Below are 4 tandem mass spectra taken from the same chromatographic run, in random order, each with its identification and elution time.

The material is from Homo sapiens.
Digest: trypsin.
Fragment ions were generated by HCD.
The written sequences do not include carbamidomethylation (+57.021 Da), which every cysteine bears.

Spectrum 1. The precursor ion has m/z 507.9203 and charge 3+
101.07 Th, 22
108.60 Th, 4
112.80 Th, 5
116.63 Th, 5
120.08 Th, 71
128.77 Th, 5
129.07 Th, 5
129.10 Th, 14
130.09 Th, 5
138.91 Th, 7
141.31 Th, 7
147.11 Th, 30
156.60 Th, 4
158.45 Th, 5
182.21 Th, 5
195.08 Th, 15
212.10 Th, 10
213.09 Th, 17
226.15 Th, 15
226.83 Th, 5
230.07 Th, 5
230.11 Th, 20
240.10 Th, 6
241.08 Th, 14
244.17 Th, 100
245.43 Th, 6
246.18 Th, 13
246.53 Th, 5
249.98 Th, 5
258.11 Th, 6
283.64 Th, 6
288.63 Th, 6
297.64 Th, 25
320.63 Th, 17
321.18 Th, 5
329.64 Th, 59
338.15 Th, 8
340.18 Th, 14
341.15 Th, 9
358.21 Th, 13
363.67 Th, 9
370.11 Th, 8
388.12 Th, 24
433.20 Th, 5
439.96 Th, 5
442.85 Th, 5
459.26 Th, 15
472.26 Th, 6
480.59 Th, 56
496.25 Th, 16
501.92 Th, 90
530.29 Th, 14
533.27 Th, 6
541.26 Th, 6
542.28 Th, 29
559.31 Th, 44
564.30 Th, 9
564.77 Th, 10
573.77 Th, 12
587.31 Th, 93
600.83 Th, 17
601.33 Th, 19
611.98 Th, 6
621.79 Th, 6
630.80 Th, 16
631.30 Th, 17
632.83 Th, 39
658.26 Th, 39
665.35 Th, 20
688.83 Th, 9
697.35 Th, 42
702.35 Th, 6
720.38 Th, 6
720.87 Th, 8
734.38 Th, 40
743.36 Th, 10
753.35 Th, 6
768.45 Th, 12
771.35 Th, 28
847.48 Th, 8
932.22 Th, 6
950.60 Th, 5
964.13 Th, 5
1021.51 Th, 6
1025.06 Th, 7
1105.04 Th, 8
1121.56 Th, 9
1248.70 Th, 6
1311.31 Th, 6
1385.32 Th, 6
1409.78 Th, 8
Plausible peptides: {"QEM[+15.9949]NRLFGATNPK": 0.99}
Interpreted peaks:
244.17 y(2)
587.31 y(6)
501.92 p-H2O³⁺
120.08 immonium F
329.64 b(5)-NH3²⁺
559.31 y(10)²⁺
697.35 y(12)²⁺
734.38 y(7)
632.83 y(11)²⁺
658.26 b(5)-NH3
147.11 y(1)
771.35 b(6)-NH3
388.12 b(3)-NH3
101.07 a(1)
230.11 a(2)
665.35 y(12)-CH4SO²⁺
601.33 y(11)-CH4SO²⁺ M+1
631.30 b(11)-H2O²⁺ M+1
600.83 y(11)-CH4SO²⁺
630.80 b(11)-H2O²⁺
459.26 y(4)
226.15 y(2)-H2O
129.10 y(1)-H2O
530.29 y(5)
241.08 b(2)-NH3
358.21 y(3)
573.77 b(10)-H2O²⁺
212.10 int. NP
688.83 y(12)-NH3²⁺
341.15 b(3)-CH4SO
338.15 b(5)²⁺
847.48 y(8)
258.11 b(2)
240.10 b(2)-H2O
130.09 y(1)-NH3
129.07 int. GA
tR = 24.9 min

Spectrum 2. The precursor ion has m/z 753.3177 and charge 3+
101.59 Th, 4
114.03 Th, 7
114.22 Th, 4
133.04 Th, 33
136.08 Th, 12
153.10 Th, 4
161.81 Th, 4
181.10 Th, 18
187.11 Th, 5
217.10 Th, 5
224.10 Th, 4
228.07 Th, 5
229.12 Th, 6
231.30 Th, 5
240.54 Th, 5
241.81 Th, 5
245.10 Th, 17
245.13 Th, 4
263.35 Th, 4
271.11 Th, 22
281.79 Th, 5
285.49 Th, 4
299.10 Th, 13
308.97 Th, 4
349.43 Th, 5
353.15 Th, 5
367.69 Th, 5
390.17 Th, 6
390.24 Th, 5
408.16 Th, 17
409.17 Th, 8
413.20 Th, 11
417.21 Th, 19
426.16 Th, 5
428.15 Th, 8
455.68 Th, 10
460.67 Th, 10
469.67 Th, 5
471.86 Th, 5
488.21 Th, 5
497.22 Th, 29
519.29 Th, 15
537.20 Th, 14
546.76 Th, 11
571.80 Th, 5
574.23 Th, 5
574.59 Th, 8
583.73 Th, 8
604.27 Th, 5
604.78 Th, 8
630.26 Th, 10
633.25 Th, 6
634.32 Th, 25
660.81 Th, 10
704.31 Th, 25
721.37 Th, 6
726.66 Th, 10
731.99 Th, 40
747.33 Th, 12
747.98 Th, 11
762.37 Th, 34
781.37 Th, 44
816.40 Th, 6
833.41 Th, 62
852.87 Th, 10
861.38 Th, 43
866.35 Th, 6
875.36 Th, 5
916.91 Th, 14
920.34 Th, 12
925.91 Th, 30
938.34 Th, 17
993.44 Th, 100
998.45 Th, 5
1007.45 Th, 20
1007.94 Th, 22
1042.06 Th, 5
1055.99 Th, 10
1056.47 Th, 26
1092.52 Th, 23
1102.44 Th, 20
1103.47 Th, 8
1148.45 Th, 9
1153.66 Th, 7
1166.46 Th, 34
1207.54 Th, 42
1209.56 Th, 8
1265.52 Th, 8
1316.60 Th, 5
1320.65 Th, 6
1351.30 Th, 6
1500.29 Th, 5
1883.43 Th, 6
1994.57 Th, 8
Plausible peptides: {"M[+15.9949]PYECGPSLDVCAQDERSK": 0.98}
Interpreted peaks:
993.44 y(8)
833.41 y(7)
781.37 y(14)²⁺
861.38 y(15)²⁺
1207.54 y(10)
731.99 p-CH4SO³⁺
1166.46 b(10)
762.37 y(6)
133.04 immonium C(cam)
925.91 y(16)²⁺
497.22 y(8)²⁺
634.32 y(5)
704.31 y(18)³⁺
1092.52 y(9)
1007.45 y(17)²⁺
417.21 y(7)²⁺
181.10 b(2)-CH4SO
938.34 b(8)
245.10 b(2)
408.16 b(3)
519.29 y(4)
537.20 b(4)
916.91 y(16)-H2O²⁺
747.33 p-H2O³⁺
920.34 b(8)-H2O
136.08 immonium Y
413.20 int. PSLD
546.76 y(9)²⁺
660.81 y(11)²⁺
852.87 y(15)-NH3²⁺
1148.45 b(10)-H2O
1265.52 b(11)
604.78 y(10)²⁺ M+1
229.12 int. LD
390.17 int. PYE
604.27 y(10)²⁺
488.21 y(8)-H2O²⁺
217.10 a(2)
998.45 y(17)-H2O²⁺
390.24 y(3)
tR = 28.3 min

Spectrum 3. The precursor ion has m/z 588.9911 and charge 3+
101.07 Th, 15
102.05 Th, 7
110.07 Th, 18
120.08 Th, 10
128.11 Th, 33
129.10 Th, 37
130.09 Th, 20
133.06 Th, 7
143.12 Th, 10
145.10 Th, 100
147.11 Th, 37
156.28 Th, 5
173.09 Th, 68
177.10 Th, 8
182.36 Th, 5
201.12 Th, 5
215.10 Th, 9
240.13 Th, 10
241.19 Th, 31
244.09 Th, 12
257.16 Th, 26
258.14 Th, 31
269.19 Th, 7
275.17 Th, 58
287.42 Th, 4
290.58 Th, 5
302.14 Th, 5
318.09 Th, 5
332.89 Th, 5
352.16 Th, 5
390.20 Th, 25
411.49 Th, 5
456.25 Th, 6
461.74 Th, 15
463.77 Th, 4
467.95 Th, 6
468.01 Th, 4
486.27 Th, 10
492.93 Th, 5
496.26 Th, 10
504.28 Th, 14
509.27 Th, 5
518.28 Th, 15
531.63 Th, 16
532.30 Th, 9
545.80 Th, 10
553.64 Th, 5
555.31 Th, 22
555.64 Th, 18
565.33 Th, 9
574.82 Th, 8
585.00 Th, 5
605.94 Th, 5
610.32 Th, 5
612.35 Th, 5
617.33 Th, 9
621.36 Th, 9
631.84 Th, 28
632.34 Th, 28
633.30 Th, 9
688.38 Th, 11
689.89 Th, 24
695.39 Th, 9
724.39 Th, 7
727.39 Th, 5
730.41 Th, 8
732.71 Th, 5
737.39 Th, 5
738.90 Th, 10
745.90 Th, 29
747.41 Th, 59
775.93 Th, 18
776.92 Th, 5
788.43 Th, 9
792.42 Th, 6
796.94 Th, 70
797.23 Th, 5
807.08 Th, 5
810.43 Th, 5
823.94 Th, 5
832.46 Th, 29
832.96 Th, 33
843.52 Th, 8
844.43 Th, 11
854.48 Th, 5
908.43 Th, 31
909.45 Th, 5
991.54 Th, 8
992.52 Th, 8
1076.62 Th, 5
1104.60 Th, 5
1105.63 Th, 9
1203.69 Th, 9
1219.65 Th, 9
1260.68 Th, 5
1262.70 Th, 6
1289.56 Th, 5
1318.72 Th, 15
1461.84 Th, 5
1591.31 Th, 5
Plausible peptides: {"TAVDHIREILNIN[+0.9840]QK": 0.99}
Interpreted peaks:
145.10 a(2)
796.94 y(13)²⁺
173.09 b(2)
747.41 y(12)²⁺
275.17 y(2)
129.10 y(1)-H2O
147.11 y(1)
832.96 y(14)²⁺ M+1
258.14 y(2)-NH3
745.90 b(13)²⁺
832.46 y(14)²⁺
632.34 b(11)²⁺ M+1
631.84 b(11)²⁺
257.16 y(2)-H2O
390.20 y(3)
689.89 y(11)²⁺
130.09 y(1)-NH3
110.07 immonium H
531.63 y(13)³⁺
461.74 b(8)²⁺
518.28 b(9)²⁺
101.07 immonium Q
244.09 int. N[+0.9840]Q
688.38 b(12)²⁺
738.90 y(12)-NH3²⁺
788.43 y(13)-NH3²⁺
617.33 y(5)
215.10 int. VD
621.36 y(10)²⁺
574.82 b(10)²⁺
730.41 y(6)
102.05 immonium E
1262.70 b(11)
456.25 int. LNIN[+0.9840]
823.94 y(14)-NH3²⁺
737.39 b(13)-NH3²⁺
509.27 b(9)-H2O²⁺
612.35 y(10)-H2O²⁺
tR = 42.9 min

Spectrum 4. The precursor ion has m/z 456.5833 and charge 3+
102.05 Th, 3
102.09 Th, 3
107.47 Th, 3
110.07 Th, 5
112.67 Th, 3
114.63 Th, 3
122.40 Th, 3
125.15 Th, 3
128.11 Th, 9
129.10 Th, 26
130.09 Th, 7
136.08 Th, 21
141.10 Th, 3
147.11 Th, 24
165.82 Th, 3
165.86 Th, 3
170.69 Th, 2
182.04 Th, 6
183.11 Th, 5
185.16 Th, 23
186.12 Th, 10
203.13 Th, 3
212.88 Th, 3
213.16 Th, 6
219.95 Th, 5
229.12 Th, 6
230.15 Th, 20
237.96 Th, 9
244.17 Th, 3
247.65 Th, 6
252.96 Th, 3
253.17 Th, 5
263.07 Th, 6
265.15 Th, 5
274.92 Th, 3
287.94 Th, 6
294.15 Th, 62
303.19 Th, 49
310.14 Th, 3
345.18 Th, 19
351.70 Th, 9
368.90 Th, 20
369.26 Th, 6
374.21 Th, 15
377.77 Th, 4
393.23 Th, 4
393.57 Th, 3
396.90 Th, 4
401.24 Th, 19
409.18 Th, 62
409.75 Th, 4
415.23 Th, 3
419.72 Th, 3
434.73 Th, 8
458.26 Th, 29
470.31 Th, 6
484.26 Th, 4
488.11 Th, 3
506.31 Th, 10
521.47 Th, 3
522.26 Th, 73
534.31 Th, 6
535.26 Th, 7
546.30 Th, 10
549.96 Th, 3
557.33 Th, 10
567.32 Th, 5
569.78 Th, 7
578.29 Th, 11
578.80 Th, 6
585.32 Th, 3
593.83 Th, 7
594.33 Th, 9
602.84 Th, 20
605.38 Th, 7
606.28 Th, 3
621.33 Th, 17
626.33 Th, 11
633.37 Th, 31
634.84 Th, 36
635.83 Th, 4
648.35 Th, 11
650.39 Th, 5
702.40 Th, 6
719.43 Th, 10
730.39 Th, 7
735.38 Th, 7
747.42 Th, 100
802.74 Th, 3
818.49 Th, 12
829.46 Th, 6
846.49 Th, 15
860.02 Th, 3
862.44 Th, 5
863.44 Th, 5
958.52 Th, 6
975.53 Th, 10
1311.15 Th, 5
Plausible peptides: {"VLRTYNVLDM[+15.9949]K": 0.99}
Interpreted peaks:
747.42 b(6)
522.26 y(4)
409.18 y(3)
294.15 y(2)
634.84 y(10)²⁺
633.37 b(5)
458.26 y(4)-CH4SO
129.10 y(1)-H2O
147.11 y(1)
185.16 a(2)
136.08 immonium Y
602.84 y(10)-CH4SO²⁺
230.15 y(2)-CH4SO
345.18 y(3)-CH4SO
621.33 y(5)
374.21 b(6)²⁺
846.49 b(7)
818.49 a(7)
578.29 y(9)²⁺
626.33 y(10)-NH3²⁺
557.33 y(5)-CH4SO
546.30 y(9)-CH4SO²⁺
735.38 y(6)
569.78 y(9)-NH3²⁺
730.39 b(6)-NH3
605.38 a(5)
535.26 int. RTYN
130.09 y(1)-NH3
213.16 b(2)
470.31 b(4)
369.26 b(3)
829.46 b(7)-NH3
263.07 int. DM[+15.9949]
534.31 int. LRTY
229.12 int. LD
415.23 b(7)-NH3²⁺
tR = 31.6 min